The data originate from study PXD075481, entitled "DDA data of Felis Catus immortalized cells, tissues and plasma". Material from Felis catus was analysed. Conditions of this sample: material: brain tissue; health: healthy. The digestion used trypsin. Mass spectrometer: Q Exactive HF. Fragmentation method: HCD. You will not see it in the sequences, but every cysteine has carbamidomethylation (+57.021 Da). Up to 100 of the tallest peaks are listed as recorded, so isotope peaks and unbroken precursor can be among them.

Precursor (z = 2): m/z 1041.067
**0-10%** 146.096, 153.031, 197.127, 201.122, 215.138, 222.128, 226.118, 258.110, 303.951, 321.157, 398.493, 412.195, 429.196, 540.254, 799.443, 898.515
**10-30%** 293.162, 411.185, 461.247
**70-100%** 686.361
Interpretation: EIADLGEALATVVIPQWQK
Confidence: high
PTMs: none; Chemical formula: C95H153N23O29; Monoisotopic mass: 2080.1205 Da; Matched intensity: 76%; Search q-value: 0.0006; Source protein: Alanine--tRNA ligase (AARS1, A0ABI7WAV0); Stretches of unproven order: E1-D4, L5-V12, P15-Q16, W17-K19
Peak assignments: int(TV) = 201.122; a2 = 215.138; int(PQ) = 226.118; int(GEA) = 258.110; b4-18 = 411.185; int(PQW) = 412.195; b4 = 429.196; y3 = 461.247; int(PQWQ) = 540.254; y5 = 686.361; y6 = 799.443; y7 = 898.515